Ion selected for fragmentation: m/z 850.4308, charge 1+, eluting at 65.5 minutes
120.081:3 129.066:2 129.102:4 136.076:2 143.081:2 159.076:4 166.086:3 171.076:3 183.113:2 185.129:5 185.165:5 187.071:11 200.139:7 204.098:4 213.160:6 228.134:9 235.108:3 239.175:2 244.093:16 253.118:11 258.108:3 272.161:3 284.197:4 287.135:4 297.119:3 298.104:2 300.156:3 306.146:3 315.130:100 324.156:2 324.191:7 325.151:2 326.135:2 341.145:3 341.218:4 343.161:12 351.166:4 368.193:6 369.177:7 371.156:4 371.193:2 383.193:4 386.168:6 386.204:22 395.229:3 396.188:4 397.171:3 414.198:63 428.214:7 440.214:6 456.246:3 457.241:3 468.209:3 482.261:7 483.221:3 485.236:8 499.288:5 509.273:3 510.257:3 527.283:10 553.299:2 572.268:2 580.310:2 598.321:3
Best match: ADQVIASF
Estimated confidence: 0.55
Close rivals: QDAVIASF (0.25); GEQVLASF (0.05)
Observed mass: 849.424 Da
Fragment ions for the first candidate: immonium F at 120.081, a2 at 159.076, y1 at 166.086, internal IA at 185.129, internal VI-CO at 185.165, b2 at 187.071, internal QV-CO at 200.139, internal VI at 213.160, internal QV at 228.134, y2-H2O at 235.108, internal DQ at 244.093, y2 at 253.118, internal IAS at 272.161, internal VIA at 284.197, a3 at 287.135, y3-H2O at 306.146, b3 at 315.130, y3 at 324.156, internal QVI at 341.218, internal DQV at 343.161, a4 at 386.204, b4-H2O at 396.188, b4-NH3 at 397.171, b4 at 414.198, internal DQVI at 456.246, a5 at 499.288, b5-H2O at 509.273, b5-NH3 at 510.257, b5 at 527.283, b6-H2O at 580.310, b6 at 598.321

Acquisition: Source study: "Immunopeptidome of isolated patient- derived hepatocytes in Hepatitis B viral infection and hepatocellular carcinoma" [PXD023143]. The sample originates from Homo sapiens. Experimental condition: extract: HLA-I bound peptides (immunoprecipitation). The workflow contained no protease digestion step. Instrument used: Orbitrap Fusion Lumos. Fragmentation used: HCD.